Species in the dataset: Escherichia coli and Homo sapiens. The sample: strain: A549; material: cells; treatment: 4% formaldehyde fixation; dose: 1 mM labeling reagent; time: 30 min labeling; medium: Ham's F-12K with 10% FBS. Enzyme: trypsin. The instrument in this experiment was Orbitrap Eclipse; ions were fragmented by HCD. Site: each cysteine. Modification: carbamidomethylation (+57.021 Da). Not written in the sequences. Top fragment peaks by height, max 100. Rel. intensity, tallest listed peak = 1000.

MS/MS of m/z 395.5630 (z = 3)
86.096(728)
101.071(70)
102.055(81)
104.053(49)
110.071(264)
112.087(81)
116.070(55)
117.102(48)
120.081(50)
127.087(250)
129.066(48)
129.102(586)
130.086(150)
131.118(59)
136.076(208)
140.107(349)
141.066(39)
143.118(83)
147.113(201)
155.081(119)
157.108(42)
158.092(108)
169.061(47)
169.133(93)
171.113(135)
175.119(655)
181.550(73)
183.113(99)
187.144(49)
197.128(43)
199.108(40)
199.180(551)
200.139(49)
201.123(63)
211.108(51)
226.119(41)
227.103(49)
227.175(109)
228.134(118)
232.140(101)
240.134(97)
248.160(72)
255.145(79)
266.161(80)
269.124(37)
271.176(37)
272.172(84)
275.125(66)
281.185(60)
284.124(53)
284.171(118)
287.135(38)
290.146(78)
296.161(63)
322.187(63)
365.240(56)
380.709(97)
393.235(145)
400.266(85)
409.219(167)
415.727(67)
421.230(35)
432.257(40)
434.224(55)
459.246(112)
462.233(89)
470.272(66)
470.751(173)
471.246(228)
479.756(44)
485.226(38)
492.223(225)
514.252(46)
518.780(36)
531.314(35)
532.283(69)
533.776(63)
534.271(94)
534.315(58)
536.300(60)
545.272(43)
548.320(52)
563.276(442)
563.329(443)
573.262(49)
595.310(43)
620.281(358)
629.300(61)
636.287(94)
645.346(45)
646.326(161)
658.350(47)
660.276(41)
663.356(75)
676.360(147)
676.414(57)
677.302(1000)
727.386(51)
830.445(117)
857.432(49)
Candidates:
* LLQK(+56.03)NNKDR, probability 0.90
Modified residues: propionylation on K4
Chemical formula: C50H89N17O16
Theoretical neutral mass: 1183.6673 Da
Error: -0.1 ppm
Share of listed intensity explained: 27%
Bonds covered: 7 of 8
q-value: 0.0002
Source protein: Eukaryotic translation initiation factor 3 subunit B (EIF3B, P55884)
Protein positions: 690-698
Protein's organism: Homo sapiens
Order not shown by the fragments: N6-K7
Peaks accounted for: 86.096 [imm L/I]; 101.071 [imm Q]; 112.087 [imm R-NH3]; 157.108 [y1-H2O]; 158.092 [y1-NH3]; 175.119 [y1]; 199.180 [a2]; 227.175 [b2]; 290.146 [y2]; 415.727 [y6^2]; 470.751 [y7-H2O^2]; 471.246 [y7-NH3^2]; 479.756 [y7^2]; 532.283 [y4]; 536.300 [y8^2]; 629.300 [y5-NH3]; 646.326 [y5]; 830.445 [y6]